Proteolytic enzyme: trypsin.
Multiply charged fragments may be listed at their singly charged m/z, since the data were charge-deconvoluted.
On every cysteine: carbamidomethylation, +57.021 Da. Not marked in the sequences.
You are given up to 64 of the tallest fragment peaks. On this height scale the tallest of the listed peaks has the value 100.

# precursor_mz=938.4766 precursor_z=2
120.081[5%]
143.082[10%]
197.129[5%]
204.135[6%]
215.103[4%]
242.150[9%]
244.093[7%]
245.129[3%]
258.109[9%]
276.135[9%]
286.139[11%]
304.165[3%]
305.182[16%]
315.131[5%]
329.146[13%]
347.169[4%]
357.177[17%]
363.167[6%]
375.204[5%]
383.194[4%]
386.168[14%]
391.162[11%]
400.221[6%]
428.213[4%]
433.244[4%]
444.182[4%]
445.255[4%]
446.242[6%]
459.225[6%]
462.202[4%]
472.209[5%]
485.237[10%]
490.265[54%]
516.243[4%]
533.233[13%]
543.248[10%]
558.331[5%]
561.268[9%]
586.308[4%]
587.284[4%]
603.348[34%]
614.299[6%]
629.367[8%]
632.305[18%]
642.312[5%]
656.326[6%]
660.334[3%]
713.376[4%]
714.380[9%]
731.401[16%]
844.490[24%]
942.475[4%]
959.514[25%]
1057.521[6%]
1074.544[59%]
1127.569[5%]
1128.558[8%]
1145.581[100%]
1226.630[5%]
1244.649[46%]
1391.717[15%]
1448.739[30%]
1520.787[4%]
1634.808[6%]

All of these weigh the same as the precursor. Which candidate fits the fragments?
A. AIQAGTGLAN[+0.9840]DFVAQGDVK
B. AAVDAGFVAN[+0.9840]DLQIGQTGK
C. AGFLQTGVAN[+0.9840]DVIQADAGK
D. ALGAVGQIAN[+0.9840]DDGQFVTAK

Final answer: B, AAVDAGFVAN[+0.9840]DLQIGQTGK.

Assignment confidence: 99%
Annotation: 1145.58 y11+, 1074.54 y10+, 490.27 y5+, 1244.65 y12+, 603.35 y6+, 1448.74 y14+, 959.51 y9+, 844.49 y8+, 632.31 b7+, 357.18 b4+, 305.18 y3+, 731.40 y7+, 1391.72 y13+, 286.14 internal AVD, 391.16 internal DAGF, 143.08 b2+, 485.24 b6+, 276.14 internal AGF, 714.38 y7-NH3+, 242.15 b3+, 1128.56 y11-NH3+, 244.09 internal DAG, 204.14 y2+, 1057.52 y10-NH3+, 400.22 a5+, 614.30 b7-H2O+, 1634.81 y16+, 1226.63 y12-H2O+, 1127.57 y11-H2O+, 375.20 internal AGFV, 120.08 imm F, 428.21 b5+, 433.24 y4+, 215.10 internal VD, 304.17 internal GFV